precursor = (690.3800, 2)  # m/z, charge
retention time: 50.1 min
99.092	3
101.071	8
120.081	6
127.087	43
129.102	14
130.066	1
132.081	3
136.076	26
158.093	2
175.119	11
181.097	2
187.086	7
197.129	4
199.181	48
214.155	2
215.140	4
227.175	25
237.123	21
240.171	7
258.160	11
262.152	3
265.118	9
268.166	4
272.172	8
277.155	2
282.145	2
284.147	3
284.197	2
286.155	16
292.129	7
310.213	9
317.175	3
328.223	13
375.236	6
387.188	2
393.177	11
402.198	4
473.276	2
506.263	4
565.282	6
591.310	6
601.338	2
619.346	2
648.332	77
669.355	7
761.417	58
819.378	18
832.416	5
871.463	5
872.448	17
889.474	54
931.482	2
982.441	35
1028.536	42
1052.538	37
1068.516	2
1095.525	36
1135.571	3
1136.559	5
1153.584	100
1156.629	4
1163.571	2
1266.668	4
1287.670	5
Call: IITYQIGSELSR (almost certain)
Mods: none
Molecular formula: C61H102N16O20
Calculated mass: 1378.7456 Da
Precursor mass error: -0.1 ppm
Bond coverage: 10 of 11
Protein match: F-actin-capping protein subunit alpha (G4LVU9)
Fragment matches:
99.092	3 = ?
101.071	8 = immonium Q
120.081	6 = ?
127.087	43 = ?
129.102	14 = ?
130.066	1 = ?
132.081	3 = ?
136.076	26 = immonium Y
158.093	2 = y1-NH3
175.119	11 = y1
181.097	2 = ?
187.086	7 = ?
197.129	4 = int(IT-H2O)
199.181	48 = a2
214.155	2 = ?
215.140	4 = int(IT)
227.175	25 = b2
237.123	21 = int(TY-CO)
240.171	7 = ?
258.160	11 = ?
262.152	3 = y2
265.118	9 = int(TY)
268.166	4 = ?
272.172	8 = ?
277.155	2 = ?
282.145	2 = ?
284.147	3 = ?
284.197	2 = ?
286.155	16 = ?
292.129	7 = int(YQ)
310.213	9 = b3-H2O
317.175	3 = ?
328.223	13 = b3
375.236	6 = y3
387.188	2 = int(IGSE)
393.177	11 = int(TYQ)
402.198	4 = ?
473.276	2 = b4-H2O
506.263	4 = int(ITYQ)
565.282	6 = ?
591.310	6 = y5
601.338	2 = b5-H2O
619.346	2 = b5
648.332	77 = y6
669.355	7 = ?
761.417	58 = y7
819.378	18 = ?
832.416	5 = ?
871.463	5 = y8-H2O
872.448	17 = y8-NH3
889.474	54 = y8
931.482	2 = ?
982.441	35 = ?
1028.536	42 = ?
1052.538	37 = y9
1068.516	2 = ?
1095.525	36 = ?
1135.571	3 = y10-H2O
1136.559	5 = y10-NH3
1153.584	100 = y10
1156.629	4 = ?
1163.571	2 = ?
1266.668	4 = y11
1287.670	5 = ?

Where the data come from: Sample: Schistosoma mansoni. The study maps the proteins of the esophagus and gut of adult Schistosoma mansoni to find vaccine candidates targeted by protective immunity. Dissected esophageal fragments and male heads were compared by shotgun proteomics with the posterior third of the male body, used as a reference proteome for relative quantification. Sample details: material: esophageal fragment; time: adult, 45 days after mouse infection. Digest: trypsin.